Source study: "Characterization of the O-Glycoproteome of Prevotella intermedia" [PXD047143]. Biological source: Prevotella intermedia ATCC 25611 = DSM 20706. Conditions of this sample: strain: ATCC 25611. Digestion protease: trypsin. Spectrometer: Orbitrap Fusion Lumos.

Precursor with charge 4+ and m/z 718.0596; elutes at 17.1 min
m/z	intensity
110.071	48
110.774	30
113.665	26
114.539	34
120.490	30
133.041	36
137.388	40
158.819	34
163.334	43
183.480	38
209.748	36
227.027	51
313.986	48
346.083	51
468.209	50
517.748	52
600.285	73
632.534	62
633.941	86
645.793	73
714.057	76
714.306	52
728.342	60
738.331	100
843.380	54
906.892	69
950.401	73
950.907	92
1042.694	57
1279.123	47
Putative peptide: SEQHGSSSGLSSSYGQHGSGSHQSSGHGR
Est. probability: 60%
Also possible: n/a
Annotation:
600.285	y6
728.342	y7
645.793	y13^2+
738.331	y15^2+
906.892	y18^2+
950.401	y19^2+
633.941	y19^3+
468.209	y9-NH3^2+
110.071	imm. H
950.907	y19^2+ isotope